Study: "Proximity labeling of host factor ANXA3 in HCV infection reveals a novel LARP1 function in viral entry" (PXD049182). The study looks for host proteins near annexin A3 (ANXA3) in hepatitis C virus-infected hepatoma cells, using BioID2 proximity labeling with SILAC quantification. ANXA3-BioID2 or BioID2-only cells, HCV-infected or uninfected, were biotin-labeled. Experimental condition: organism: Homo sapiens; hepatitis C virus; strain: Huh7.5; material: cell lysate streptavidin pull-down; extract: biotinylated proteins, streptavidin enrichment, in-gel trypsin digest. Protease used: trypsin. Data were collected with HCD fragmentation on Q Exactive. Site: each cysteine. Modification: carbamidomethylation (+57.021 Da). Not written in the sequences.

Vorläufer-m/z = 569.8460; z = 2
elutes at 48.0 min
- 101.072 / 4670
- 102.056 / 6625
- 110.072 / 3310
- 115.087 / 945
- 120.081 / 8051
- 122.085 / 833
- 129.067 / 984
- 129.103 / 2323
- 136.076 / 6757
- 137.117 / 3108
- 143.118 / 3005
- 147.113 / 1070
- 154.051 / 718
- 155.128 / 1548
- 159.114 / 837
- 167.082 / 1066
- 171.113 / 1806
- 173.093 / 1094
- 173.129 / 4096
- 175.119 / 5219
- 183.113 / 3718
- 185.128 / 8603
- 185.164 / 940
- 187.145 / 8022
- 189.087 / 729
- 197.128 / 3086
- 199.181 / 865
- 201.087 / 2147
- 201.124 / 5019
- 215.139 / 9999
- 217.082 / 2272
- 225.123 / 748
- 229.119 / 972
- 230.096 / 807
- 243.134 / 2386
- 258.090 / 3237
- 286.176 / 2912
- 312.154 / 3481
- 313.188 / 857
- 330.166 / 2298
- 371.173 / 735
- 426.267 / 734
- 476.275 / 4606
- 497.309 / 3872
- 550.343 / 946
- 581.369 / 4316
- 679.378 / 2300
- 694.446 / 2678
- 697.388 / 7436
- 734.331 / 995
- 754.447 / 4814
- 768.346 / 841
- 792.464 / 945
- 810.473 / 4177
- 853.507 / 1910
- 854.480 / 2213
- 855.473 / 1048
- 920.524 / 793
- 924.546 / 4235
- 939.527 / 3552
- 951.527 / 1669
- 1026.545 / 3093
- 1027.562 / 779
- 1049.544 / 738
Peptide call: TLAVSGLGVVGR(+10.01)
Estimated probability: 80%
Competing matches: none close
Precursor neutral mass: 1137.677 Da
Peak labels: 185.128 = y_1; 187.145 = a_2; 197.128 = b_2-H2O; 215.139 = b_2; 225.123 = y_2-NH3; 286.176 = b_3; 313.188 = int GVVG; 497.309 = y_5; 754.447 = y_8; 853.507 = y_9; 924.546 = y_10